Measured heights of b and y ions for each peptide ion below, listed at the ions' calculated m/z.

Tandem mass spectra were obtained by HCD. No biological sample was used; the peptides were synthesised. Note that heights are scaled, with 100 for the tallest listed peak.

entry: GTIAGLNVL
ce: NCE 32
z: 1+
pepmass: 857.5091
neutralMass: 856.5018
moz: [272.160,343.198,400.219,513.303,627.346,726.414]
I: [54,54,93,58,37,100]
annotation: ["b3","b4","b5","b6","b7","b8"]

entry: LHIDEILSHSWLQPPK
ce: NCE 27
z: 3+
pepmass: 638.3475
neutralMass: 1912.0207
moz: [147.113,244.166,251.150,341.218,364.234,496.769,529.785,540.285,573.301,608.304,653.369,666.341,717.891,721.388,722.883,768.440,775.404,786.912,831.946,855.472,900.476,921.504,992.531,1079.563]
I: [8,8,58,46,12,8,8,8,8,8,4,8,8,8,12,8,31,12,100,15,4,4,8,8]
annotation: ["y1","y2","b2","y3","b3","y8^2","b9^2","y9^2","b10^2","b5","y11^2","b11^2","y12^2","b6","b12^2","y6","y13^2","b13^2","y14^2","y7","y15^2","b8","y8","y9"]

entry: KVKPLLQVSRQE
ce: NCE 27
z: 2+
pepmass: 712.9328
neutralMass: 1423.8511
moz: [228.171,276.119,356.266,432.220,519.252,535.304,566.402,575.377,599.351,618.321,639.406,648.885,679.487,746.379,807.545,859.463,906.614,972.547,1069.600,1197.695,1296.763]
I: [23,1,32,2,5,11,3,5,79,6,6,12,6,10,2,8,2,4,100,10,3]
annotation: ["b2","y2","b3","y3","y4","y9^2","b5","b10^2","y10^2","y5","b11^2","y11^2","b6","y6","b7","y7","b8","y8","y9","y10","y11"]

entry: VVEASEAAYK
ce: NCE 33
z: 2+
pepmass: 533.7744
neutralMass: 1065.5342
moz: [147.113,199.144,310.176,328.187,334.666,381.213,452.250,484.240,581.293,668.325,739.362,868.405,967.473]
I: [19,52,25,8,1,22,21,1,8,25,40,100,15]
annotation: ["y1","b2","y2","b3","y6^2","y3","y4","y9^2","y5","y6","y7","y8","y9"]

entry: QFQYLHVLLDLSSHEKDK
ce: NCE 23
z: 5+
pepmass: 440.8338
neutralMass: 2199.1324
moz: [147.113,262.140,276.134,277.472,315.166,328.672,372.188,390.235,409.203,415.704,458.737,472.246,507.607,515.279,519.277,529.759,545.302,571.821,586.301,599.656,629.335,656.336,743.368,830.400,916.468,1029.552]
I: [5,2,5,5,8,10,22,2,5,100,19,40,1,22,4,37,3,8,2,1,16,4,1,3,3,2]
annotation: ["y1","y2","b2","y7^3","y8^3","y5^2","y6^2","y3","b6^2","y7^2","b7^2","y8^2","y13^3","b8^2","y4","y9^2","y14^3","b9^2","y10^2","y15^3","b10^2","y5","y6","y7","b7","b8"]

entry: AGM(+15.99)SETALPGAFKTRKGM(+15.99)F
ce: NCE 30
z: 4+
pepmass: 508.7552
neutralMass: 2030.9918
moz: [166.086,276.101,419.225,456.920,492.176,515.779,551.297,579.808,593.224,628.334,654.339,664.261,684.876,720.395,755.387,770.919,777.345,883.482]
I: [5,2,38,1,2,1,3,14,4,100,1,15,4,3,2,2,1,1]
annotation: ["y1","b3","y11^3","y12^3","b5","y8^2","y9^2","y10^2","b6","y11^2","y5","b7","y12^2","y13^2","y6","y14^2","b8","y7"]

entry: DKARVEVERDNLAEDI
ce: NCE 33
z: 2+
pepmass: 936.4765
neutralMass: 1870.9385
moz: [542.299,599.812,699.378,748.894,813.416,870.929,878.963,927.489,945.464,1401.686]
I: [5,32,14,5,41,100,73,27,5,5]
annotation: ["b9^2","b10^2","b6","b13^2","b14^2","b15^2","y15^2","b8","y8","y12"]

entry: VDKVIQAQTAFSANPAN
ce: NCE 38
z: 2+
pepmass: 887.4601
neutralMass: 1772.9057
moz: [133.061,204.098,215.103,301.151,343.198,415.194,441.756,442.266,492.280,527.798,555.350,683.409,754.446,882.504,983.552,1054.589,1201.658,1473.770]
I: [13,25,2,100,14,8,1,28,3,1,13,8,8,4,5,5,3,2]
annotation: ["y1","y2","b2","y3","b3","y4","b8^2","b4","b9^2","b10^2","b5","b6","b7","b8","b9","b10","b11","b14"]

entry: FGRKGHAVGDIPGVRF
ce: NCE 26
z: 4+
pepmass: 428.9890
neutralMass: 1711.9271
moz: [288.169,342.514,377.709,421.256,427.243,455.754,478.277,513.267,569.809,575.330]
I: [61,4,4,3,6,2,31,100,36,39]
annotation: ["y5^2","b10^3","b7^2","y3","b8^2","b9^2","y4","b10^2","b11^2","y5"]

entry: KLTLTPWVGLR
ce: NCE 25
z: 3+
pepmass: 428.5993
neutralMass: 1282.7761
moz: [175.119,222.650,242.186,279.186,288.203,327.713,343.234,345.224,364.216,414.740,420.753,444.293,456.318,470.287,557.366,630.372,654.419,727.425,840.498]
I: [7,13,2,2,5,2,7,100,84,3,8,91,21,1,39,29,17,28,30]
annotation: ["y1","y4^2","b2","b5^2","y2","b6^2","b3","y3","y6^2","y7^2","b7^2","y4","b4","b8^2","b5","y5","b6","y6","b7"]

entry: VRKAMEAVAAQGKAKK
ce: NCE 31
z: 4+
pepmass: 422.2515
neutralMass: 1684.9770
moz: [147.113,228.158,237.674,256.177,266.184,275.208,293.678,300.859,319.516,330.214,346.245,358.200,365.732,384.272,393.718,401.251,411.232,443.252,450.785,455.309,471.266,474.340,478.771,486.303,513.964,514.289,529.643,531.361,550.825,578.319,586.349,606.830,616.345,659.420,706.396,715.392,730.457,786.429,801.494,885.497,900.562,956.535,1027.572]
I: [43,8,2,29,9,16,9,2,1,14,28,20,31,12,65,100,2,55,53,25,3,10,58,53,11,29,2,70,22,3,18,2,5,17,3,21,22,28,27,6,3,4,3]
annotation: ["y1","b4^2","y4^2","b2","y5^2","y2","b5^2","y9^3","b9^3","y6^2","y3","b6^2","y7^2","b3","b7^2","y8^2","y12^3","b8^2","y9^2","b4","b14^3","y4","b9^2","y10^2","b15^3","b10^2","y15^3","y5","y11^2","b11^2","b5","b12^2","y12^2","y6","b14^2","b6","y7","b7","y8","b8","y9","b9","b10"]

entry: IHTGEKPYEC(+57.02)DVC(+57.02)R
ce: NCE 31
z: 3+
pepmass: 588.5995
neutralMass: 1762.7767
moz: [175.119,251.150,335.150,352.198,355.141,434.218,538.262,549.245,549.721,613.768,665.790,666.357,678.290,706.800,709.276,757.324,825.854,838.318,1001.382,1098.434,1226.529]
I: [4,65,3,6,2,12,2,7,20,15,1,2,2,20,20,100,6,16,10,66,2]
annotation: ["y1","b2","y2","b3","y5^2","y3","b5","y4","y8^2","y9^2","b11^2","b6","y10^2","y11^2","y5","y12^2","y13^2","y6","y7","y8","y9"]

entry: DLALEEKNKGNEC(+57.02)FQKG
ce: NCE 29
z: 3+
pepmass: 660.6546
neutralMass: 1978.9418
moz: [204.134,229.118,240.134,300.155,332.193,413.239,470.203,479.261,534.251,542.282,591.272,606.815,639.292,655.320,671.325,719.841,751.351,768.334,784.362,799.420,824.885,840.904,876.423,882.377,888.915,913.463,939.399,1067.494,1181.537]
I: [34,100,22,84,6,9,1,6,1,3,5,2,10,35,6,33,3,6,54,2,3,63,92,4,8,2,16,5,5]
annotation: ["y2","b2","y4^2","b3","y3","b4","y8^2","y4","y9^2","b5","y10^2","b11^2","y5","y11^2","b6","y12^2","b13^2","y6","y13^2","b7","b14^2","y14^2","y15^2","y7","b15^2","b8","y8","y9","y10"]

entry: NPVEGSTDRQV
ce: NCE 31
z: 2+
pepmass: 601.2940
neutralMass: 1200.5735
moz: [212.103,311.171,440.214,544.273,584.267,618.321,705.353,762.374,891.417,990.485]
I: [15,28,7,13,10,5,9,67,100,35]
annotation: ["b2","b3","b4","y10^2","b6","y5","y6","y7","y8","y9"]